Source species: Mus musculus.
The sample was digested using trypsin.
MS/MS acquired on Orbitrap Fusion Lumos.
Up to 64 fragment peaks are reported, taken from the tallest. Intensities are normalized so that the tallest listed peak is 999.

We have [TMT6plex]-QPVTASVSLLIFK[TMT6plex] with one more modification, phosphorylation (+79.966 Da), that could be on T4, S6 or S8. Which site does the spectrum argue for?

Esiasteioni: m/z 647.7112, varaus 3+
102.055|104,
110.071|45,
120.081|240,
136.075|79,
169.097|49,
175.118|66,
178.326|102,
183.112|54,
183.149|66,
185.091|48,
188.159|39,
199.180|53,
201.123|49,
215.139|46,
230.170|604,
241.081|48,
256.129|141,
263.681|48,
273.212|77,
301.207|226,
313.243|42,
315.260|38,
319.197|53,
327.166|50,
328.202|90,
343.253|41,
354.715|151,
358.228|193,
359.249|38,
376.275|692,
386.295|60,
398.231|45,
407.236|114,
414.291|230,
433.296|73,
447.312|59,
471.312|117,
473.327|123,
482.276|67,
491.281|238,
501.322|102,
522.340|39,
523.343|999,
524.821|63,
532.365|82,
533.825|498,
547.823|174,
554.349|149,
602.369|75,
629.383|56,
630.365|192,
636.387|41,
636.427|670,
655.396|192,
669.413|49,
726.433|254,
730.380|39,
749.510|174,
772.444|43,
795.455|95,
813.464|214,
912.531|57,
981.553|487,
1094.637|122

The position is S8, as in [TMT6plex]-QPVTASVS[Phospho]LLIFK[TMT6plex]. Ion evidence (b(6) at 813.464 and b(7) at 912.531) fits S8, not S6. Localization to S8 is in line with b(4) at 655.396, b(5) at 726.433 and b(6) at 813.464; localization to T4 is not.

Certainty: confident
Peak identities:
376.28  y(1)
523.34  y(2)
636.43  y(3)
749.51  y(4)
358.23  b(1)
554.35  b(3)
655.40  b(4)
726.43  b(5)
813.46  b(6)
912.53  b(7)
359.25  y(1)-NH3
795.46  b(6)-H2O
981.55  b(8)-H3PO4
1094.64  b(9)-H3PO4
183.11  int VT-H2O
201.12  int VT
120.08  F immonium
230.17  cleaved tag